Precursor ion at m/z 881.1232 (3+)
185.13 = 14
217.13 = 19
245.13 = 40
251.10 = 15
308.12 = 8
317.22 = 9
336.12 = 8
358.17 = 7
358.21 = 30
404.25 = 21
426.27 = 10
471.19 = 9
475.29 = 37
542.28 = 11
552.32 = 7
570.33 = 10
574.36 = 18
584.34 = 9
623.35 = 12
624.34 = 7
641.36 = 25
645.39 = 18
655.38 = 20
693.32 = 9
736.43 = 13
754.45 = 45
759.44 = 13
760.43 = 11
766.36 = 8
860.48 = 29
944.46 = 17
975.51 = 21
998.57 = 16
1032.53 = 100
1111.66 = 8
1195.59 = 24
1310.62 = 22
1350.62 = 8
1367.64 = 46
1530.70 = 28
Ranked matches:
1) LALSQAAVPFIYGN[Deamidated]YGDTNAVASGLK	confident
Modifications: deamidation on N14; Elemental formula: C120H185N29O38; Theoretical neutral mass: 2640.3435 Da; Organism: Aquifex aeolicus
Annotated peaks: 1032.53 y11, 1367.64 y14, 754.45 b8, 245.13 internal PF, 475.29 y5, 358.21 internal PFI, 860.48 y9, 1530.70 y15, 1195.59 y12, 1310.62 y13, 975.51 y10, 404.25 y4, 655.38 b7, 217.13 internal PF-CO, 574.36 y6, 645.39 y7, 944.46 y18²⁺, 998.57 b10, 185.13 b2, 736.43 b8-H2O, 759.44 y8, 584.34 b6, 317.22 y3, 693.32 internal PFIYGN[Deamidated], 336.12 internal YGN[Deamidated], 1350.62 y14-NH3, 358.17 internal SQAA

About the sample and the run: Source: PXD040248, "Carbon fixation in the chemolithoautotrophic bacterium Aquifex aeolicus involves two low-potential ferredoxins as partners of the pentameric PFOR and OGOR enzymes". The analysed material came from Aquifex aeolicus. Sample conditions: strain: VF5; material: cells; medium: SME mineral medium with thiosulfate under H2/CO2; time: late exponential phase; extract: total protein extract (5% SDS), S-Trap digestion. Proteolysis: trypsin. Mass spectrometer: Q Exactive. Fragmentation method: HCD.